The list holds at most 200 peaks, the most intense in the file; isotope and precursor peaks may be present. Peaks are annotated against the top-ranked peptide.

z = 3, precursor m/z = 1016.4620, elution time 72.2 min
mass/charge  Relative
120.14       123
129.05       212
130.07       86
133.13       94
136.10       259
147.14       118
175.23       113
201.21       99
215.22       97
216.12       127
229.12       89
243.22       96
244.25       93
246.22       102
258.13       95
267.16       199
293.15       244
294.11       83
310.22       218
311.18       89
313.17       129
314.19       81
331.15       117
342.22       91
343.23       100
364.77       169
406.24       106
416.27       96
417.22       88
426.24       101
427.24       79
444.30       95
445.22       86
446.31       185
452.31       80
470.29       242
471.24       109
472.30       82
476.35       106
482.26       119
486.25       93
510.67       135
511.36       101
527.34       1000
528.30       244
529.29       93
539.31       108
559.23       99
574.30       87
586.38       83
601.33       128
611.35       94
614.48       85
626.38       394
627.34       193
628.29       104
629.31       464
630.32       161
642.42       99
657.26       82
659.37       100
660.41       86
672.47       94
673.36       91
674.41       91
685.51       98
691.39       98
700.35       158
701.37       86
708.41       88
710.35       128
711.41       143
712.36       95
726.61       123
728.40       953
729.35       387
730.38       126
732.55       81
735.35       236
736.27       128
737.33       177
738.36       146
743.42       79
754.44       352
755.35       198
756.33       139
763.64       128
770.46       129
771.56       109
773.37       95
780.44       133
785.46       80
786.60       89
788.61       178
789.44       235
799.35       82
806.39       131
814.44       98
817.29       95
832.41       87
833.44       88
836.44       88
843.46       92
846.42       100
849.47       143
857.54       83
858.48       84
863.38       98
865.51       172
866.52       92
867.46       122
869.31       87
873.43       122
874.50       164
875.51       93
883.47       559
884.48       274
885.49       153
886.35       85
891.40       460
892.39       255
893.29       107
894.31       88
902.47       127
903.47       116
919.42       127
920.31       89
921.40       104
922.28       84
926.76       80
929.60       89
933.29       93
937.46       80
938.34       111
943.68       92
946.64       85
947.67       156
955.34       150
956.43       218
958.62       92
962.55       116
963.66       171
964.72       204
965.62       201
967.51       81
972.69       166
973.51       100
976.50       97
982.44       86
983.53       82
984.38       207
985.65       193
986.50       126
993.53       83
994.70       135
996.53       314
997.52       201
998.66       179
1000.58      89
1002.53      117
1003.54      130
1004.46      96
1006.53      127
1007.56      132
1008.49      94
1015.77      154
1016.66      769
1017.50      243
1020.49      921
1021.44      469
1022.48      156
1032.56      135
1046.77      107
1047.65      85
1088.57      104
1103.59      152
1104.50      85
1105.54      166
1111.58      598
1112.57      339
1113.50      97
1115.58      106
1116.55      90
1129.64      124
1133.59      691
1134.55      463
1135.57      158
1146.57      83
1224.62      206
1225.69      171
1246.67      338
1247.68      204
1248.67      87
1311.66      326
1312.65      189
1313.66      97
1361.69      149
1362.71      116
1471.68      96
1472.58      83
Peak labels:
ion	m/z
imm F	120.14
imm Y	136.10
y1	147.14
b2	267.16
y2	310.22
y3	470.29
b4	482.26
y4	527.34
y4 M+1	528.30
b5-H2O	611.35
y5	626.38
y5 M+1	627.34
b5	629.31
b5 M+1	630.32
b6-H2O	710.35
b6-NH3	711.41
b6	728.40
b6 M+1	729.35
y6	754.44
y6 M+1	755.35
b7-H2O	873.43
y7	883.47
y7 M+1	884.48
b7	891.40
b7 M+1	892.39
y8	996.53
y8 M+1	997.52
b8-H2O	1002.53
b8	1020.49
b8 M+1	1021.44
y9	1111.58
y9 M+1	1112.57
b9-H2O	1115.58
b9	1133.59
b9 M+1	1134.55
y10	1224.62
y10 M+1	1225.69
b10	1246.67
b10 M+1	1247.68
y11	1311.66
y11 M+1	1312.65
b11	1361.69
b11 M+1	1362.71
y12	1471.68
y12 M+1	1472.58
Match: HETNFVYEIIDNTC[Carbamidomethyl]SLDIEQVGC[Carbamidomethyl]YK (confidence 99%)
Formula: C132H199N33O46S2
Calculated monoisotopic mass: 3046.3688 Da
Share of listed intensity explained: 43%
Cleavages seen: 21 of 24
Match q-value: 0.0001
Source protein: WSC domain-containing protein (A0A913XL14)
Species: Exaiptasia diaphana
Observed mass: 3046.364 Da

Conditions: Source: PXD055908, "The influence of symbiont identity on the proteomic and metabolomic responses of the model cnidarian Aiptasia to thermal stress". The sample was sourced from Exaiptasia diaphana. Recorded for this sample: material: host tissue fraction (symbionts removed). Proteins were cut into peptides with trypsin. Instrument: Orbitrap Fusion Lumos; fragmentation: HCD. Fragment masses are of low resolution, good to about 0.5 m/z.